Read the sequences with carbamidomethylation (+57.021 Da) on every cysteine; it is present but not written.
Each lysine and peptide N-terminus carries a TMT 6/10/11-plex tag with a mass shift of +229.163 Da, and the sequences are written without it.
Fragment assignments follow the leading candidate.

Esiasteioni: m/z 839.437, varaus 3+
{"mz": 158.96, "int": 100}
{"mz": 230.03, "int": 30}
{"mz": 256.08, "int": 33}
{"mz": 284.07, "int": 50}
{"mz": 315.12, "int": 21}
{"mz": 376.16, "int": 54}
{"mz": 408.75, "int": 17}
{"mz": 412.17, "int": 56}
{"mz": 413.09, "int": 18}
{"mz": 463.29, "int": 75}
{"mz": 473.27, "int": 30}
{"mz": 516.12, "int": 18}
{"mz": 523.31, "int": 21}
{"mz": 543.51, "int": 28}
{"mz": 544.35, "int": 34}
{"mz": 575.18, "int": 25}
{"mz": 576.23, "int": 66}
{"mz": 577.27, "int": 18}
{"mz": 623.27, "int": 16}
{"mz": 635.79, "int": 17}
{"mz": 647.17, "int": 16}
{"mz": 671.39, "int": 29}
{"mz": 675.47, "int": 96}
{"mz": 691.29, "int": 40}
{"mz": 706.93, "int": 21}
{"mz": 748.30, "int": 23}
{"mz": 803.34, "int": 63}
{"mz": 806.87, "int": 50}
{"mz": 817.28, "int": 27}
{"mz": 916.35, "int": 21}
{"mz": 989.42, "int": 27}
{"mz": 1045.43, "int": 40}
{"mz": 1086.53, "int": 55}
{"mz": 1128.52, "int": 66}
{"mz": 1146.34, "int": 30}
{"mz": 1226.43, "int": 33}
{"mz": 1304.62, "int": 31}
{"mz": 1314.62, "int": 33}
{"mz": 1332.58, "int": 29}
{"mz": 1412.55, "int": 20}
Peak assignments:
376.16: y1 +K
463.29: y2 +S
576.23: y3 +L
675.47: y4 +V
803.34: y5 +Q
989.42: y6 +W
1086.53: y7 +P
544.35: b3 +NSL
691.29: b4 +F
748.30: b5 +G
623.27: b9^2
817.28: b6-98
916.35: b7-98
1045.43: b8-98
523.31: b8-98^2
1332.58: b10-98
1412.55: b10-18
706.93: b10-18^2
516.12: a3
806.87: precursor-98^3
158.96: imm. W
577.27: y3+i
Putative IDs:
#1 NSLFGS[Phospho]VETWPWQVLSK	99%
Modified residues: phosphorylation on S6
Molecular formula: C109[13C]8H177N24[15N]2O33P
Calculated monoisotopic mass: 2515.2918 Da
Intensity explained: 62%
Protein match: Heme-binding protein 1 (HEBP1, Q9NRV9)
Location: 7-23

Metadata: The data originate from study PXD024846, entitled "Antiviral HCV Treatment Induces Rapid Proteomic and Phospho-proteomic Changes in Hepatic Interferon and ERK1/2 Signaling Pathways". Taxonomy: Homo sapiens. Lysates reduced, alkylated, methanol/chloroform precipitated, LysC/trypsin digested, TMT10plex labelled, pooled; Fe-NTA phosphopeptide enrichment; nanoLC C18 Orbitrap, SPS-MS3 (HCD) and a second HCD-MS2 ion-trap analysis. Conditions of this sample: material: liver biopsy; clinical group: chronic hepatitis C virus infection; treatment: before and after direct-acting antiviral therapy mixed in TMT plex. Mass spectrometer used: Orbitrap Fusion. Expect fragment mass errors of up to 0.5 m/z.